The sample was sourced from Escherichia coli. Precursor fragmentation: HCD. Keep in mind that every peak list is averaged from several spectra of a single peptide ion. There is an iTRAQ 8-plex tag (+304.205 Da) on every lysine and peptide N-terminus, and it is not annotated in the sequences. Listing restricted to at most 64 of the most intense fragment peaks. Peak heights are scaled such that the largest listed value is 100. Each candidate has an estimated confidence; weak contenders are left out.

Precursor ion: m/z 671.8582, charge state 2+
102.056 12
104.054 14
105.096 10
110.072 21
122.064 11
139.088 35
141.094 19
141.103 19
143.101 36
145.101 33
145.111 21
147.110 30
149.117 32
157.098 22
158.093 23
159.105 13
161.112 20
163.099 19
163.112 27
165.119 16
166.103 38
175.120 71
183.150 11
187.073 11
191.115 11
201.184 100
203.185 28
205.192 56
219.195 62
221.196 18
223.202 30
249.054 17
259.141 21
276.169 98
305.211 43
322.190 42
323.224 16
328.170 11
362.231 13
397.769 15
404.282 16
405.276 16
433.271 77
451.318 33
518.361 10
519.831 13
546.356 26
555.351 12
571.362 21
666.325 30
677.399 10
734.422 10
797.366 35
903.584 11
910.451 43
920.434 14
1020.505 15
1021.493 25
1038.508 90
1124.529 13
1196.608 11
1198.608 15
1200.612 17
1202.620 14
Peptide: QLMGFGETR
Reliability: 99%
Mods: only the fixed ones
Elemental formula: C51[13C]7H95N16[15N]O17S
Cleavages seen: 6 of 8
Protein: Glutamate synthase [NADPH] small chain (gltD, P09832)
Taxon: Escherichia coli
Residues whose order the peaks leave open: F5-E7
What each peak is: 102.06 (imm. E) | 104.05 (imm. M) | 158.09 (y1-17) | 175.12 (y1) | 259.14 (y2-17) | 276.17 (y2) | 305.21 (cleaved tag) | 405.28 (a1) | 433.27 (b1) | 518.36 (a2) | 546.36 (b2) | 666.33 (y6) | 677.40 (b3) | 734.42 (b4) | 797.37 (y7) | 910.45 (y8)